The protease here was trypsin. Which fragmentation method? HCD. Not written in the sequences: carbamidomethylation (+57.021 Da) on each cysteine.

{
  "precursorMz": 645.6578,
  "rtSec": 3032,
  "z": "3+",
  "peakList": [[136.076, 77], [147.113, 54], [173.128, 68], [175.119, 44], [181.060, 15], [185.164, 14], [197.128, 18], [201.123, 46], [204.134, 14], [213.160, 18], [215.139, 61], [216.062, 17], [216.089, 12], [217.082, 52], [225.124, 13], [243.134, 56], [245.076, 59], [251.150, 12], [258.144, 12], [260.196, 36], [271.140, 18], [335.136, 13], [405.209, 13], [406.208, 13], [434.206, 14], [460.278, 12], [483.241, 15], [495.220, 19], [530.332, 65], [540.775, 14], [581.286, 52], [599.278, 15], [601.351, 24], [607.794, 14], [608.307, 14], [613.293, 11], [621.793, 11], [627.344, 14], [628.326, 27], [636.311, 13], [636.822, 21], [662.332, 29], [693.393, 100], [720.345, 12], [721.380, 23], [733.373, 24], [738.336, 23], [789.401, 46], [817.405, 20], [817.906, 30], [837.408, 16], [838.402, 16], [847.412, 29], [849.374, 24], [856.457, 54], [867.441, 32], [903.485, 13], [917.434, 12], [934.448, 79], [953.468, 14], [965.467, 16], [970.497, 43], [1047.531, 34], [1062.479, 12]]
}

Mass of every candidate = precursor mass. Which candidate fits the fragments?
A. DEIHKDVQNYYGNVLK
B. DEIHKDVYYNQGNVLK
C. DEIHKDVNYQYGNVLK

Best fit: A
b and y ions that find a matching peak: 14 for A, 9 for B and 11 for C.

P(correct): 99%
Annotated peaks: 147.113: y1 | 260.196: y2 | 530.332: y5 | 693.393: y6 | 856.457: y7 | 970.497: y8 | 789.401: y13++ | 245.076: b2 | 495.220: b4 | 738.336: b6 | 837.408: b7 | 965.467: b8 | 483.241: b8++ | 621.793: b10++ | 953.468: y8-NH3 | 1062.479: b9-NH3 | 217.082: a2 | 185.164: VL-CO internal | 213.160: VL internal | 215.139: EI-CO internal | 225.124: EI-H2O internal | 243.134: EI internal | 251.150: IH internal | 271.140: GNV internal | 335.136: YGN internal | 434.206: YGNV internal | 136.076: immonium Y